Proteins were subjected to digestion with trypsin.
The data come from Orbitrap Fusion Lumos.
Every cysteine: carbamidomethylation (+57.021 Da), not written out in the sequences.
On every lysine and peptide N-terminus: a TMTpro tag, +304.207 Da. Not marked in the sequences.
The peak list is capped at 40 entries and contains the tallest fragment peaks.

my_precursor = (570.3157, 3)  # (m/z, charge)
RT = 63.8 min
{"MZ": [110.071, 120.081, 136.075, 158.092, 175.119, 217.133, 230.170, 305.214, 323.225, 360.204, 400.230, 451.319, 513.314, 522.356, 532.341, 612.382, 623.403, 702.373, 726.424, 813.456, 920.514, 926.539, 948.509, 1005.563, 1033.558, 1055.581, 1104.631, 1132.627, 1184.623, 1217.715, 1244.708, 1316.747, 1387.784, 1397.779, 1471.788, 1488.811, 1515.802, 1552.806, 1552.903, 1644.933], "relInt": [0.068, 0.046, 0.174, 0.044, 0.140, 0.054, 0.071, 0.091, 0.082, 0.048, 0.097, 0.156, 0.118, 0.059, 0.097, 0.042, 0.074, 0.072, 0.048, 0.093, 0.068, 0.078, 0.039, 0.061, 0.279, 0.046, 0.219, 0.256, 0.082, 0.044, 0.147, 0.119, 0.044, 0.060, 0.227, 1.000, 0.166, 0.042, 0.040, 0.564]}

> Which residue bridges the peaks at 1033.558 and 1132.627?
The observed gap, 99.069, agrees with the residue mass of valine (V), 99.068.

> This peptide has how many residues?
Residues: 12.

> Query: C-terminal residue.
Arginine (R)

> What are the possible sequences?
1. REELSNVLAAM(ox)R [confident, 99%]

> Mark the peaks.
- y1-NH3, 158.09
- y1, 175.12
- cleaved tag, 305.21
- b3(2+), 360.20
- y4-CH4SO, 400.23
- y5-CH4SO, 513.31
- y6-CH4SO, 612.38
- b3-NH3, 702.37
- y7-CH4SO, 726.42
- y8-CH4SO, 813.46
- y9-CH4SO, 926.54
- a6, 1005.56
- b6, 1033.56
- y10-CH4SO, 1055.58
- a7, 1104.63
- b7, 1132.63
- y11-CH4SO, 1184.62
- b9, 1316.75
- b10, 1387.78

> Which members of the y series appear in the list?
y1.